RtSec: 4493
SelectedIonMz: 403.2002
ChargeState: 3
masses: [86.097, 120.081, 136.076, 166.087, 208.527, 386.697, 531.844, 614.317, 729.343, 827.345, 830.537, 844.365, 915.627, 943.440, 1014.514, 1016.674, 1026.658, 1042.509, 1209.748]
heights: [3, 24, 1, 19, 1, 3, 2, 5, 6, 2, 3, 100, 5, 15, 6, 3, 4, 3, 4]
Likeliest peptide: RRWDDDVVF
Assignment confidence: 98%
Other possibilities: none
Modified residues: none | Formula: C54H78N16O16 | Calculated mass: 1206.5782 Da | Precursor error: +0.5 ppm | Explained intensity: 86% | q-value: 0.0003 | Protein match: Spliceosome-associated protein CWC15 homolog (CWC15, Q9P013)
Ion assignments: immonium F = 120.081, y1 = 166.087, b4 = 614.317, b5 = 729.343, b6-NH3 = 827.345, b6 = 844.365, b7 = 943.440, a8 = 1014.514, b8 = 1042.509

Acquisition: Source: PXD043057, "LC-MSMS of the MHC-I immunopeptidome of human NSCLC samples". This one is from Homo sapiens. The sample: material: lung tumor tissue; clinical group: non-small cell lung carcinoma; extract: MHC class I immunoprecipitation (W6/32), eluted peptides. No digest: the peptides were measured without adding a protease. MS instrument: orbitrap.